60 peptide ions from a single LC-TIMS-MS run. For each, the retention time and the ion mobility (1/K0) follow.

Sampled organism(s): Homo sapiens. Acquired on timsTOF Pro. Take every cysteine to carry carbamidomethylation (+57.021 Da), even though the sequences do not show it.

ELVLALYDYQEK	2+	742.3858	71.7	1.064
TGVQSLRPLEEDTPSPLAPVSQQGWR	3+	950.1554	71.0	1.040
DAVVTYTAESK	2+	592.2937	32.0	0.895
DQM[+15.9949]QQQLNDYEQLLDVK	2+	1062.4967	75.4	1.212
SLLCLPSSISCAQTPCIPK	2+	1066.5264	78.0	1.214
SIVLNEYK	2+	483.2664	37.8	0.841
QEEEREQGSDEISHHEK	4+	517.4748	14.1	0.760
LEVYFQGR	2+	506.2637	45.3	0.860
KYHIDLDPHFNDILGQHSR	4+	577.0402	57.3	0.891
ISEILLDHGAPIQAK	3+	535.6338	52.6	0.900
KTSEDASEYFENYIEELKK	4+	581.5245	71.1	0.811
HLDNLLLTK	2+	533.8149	43.0	0.906
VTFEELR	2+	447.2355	42.6	0.819
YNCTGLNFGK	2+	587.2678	40.4	0.907
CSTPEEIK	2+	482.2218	20.0	0.844
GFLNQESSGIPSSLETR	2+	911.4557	62.2	1.111
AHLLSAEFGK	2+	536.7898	37.1	0.894
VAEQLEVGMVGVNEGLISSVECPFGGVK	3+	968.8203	98.7	1.151
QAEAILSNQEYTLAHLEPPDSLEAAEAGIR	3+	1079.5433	84.0	1.133
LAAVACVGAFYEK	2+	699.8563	59.8	0.976
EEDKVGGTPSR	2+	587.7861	11.6	0.865
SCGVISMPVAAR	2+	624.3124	49.0	0.925
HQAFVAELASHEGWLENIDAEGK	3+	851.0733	72.7	0.991
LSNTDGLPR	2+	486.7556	28.6	0.827
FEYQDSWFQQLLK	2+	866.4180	93.3	1.126
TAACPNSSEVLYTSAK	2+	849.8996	38.6	1.083
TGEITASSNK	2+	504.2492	6.5	0.822
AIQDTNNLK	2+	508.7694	21.7	0.850
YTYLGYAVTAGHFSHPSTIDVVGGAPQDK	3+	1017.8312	66.9	1.138
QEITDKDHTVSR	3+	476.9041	15.5	0.801
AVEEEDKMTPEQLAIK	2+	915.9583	46.8	1.117
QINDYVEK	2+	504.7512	28.0	0.870
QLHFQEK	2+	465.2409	15.5	0.838
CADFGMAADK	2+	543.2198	32.5	0.862
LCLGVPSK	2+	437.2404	41.0	0.802
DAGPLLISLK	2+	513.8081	69.4	0.860
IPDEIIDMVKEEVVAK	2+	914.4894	82.2	1.222
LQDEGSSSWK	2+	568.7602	25.2	0.875
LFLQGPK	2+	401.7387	40.5	0.760
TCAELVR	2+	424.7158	21.8	0.822
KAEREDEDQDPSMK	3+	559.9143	11.6	0.807
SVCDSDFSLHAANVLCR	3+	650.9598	58.4	0.855
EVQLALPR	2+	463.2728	49.2	0.812
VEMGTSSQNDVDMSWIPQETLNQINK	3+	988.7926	83.4	1.064
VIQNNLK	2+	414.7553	16.8	0.777
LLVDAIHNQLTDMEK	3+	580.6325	68.7	0.858
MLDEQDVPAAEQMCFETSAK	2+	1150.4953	63.9	1.259
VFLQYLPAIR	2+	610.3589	77.9	0.935
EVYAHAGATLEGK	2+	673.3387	27.8	0.985
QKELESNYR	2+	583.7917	14.3	0.900
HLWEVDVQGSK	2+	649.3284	42.0	0.945
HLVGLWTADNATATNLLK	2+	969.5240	72.0	1.200
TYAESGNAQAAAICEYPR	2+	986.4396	43.8	1.144
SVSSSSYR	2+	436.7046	4.7	0.779
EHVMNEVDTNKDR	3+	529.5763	18.7	0.817
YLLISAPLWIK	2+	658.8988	93.3	0.992
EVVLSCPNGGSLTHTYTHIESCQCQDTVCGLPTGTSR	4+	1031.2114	60.1	1.084
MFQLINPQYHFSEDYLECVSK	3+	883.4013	83.4	0.985
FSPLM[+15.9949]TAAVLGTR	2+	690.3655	65.7	0.979
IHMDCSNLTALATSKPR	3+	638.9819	46.6	0.942